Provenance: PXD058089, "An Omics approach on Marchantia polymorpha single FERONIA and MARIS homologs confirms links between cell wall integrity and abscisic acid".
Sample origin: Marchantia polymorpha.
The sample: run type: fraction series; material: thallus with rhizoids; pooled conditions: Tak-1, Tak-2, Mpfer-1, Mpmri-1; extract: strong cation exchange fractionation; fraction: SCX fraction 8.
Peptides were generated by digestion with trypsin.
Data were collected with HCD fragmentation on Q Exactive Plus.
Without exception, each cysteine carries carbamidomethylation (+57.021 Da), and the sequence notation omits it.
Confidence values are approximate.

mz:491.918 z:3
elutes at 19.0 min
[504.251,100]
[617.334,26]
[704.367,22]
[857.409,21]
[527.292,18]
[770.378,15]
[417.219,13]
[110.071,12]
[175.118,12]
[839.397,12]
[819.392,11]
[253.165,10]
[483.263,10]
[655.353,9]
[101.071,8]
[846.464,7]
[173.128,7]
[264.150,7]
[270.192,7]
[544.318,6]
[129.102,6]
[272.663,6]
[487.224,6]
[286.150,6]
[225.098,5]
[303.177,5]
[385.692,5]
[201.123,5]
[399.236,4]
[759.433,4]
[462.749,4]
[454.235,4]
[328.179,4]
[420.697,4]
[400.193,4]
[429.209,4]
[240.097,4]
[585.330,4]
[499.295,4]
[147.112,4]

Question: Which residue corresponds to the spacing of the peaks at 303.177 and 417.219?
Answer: They sit 114.042 apart, and that matches asparagine (N) (residue mass 114.043).

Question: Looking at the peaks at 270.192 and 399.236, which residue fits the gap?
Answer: The residue matching the gap of 129.044 is glutamate (E), residue mass 129.043.

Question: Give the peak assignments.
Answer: 504.25 y(4)+ | 617.33 y(5)+ | 704.37 y(6)+ | 857.41 b(7)+ | 527.29 b(4)+ | 770.38 b(6)+ | 417.22 y(3)+ | 175.12 y(1)+ | 839.40 b(7)-H2O+ | 819.39 y(7)+ | 253.17 b(2)-NH3+ | 655.35 b(5)+ | 101.07 Q immonium | 173.13 internal-SI-CO | 264.15 b(4)++ | 270.19 b(2)+ | 487.22 y(4)-NH3+ | 286.15 y(2)-NH3+ | 303.18 y(2)+ | 385.69 b(6)++ | 201.12 internal-SI | 399.24 b(3)+ | 328.18 b(5)++ | 420.70 b(7)-NH3++ | 400.19 y(3)-NH3+ | 429.21 b(7)++ | 499.30 a(4)+

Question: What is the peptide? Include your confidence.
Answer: LREQQDSISNQR
Confidence: secure
Alternatives: none close

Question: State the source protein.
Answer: Prokaryotic-type class I peptide chain release factors domain-containing protein (AXG93_2931s1460, A0A176VWX4), residues 359 to 370.

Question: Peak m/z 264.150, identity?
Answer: The peak at m/z 264.150 is assigned to b(4)++, which represents the first 4 residues (LREQ), charge 2+.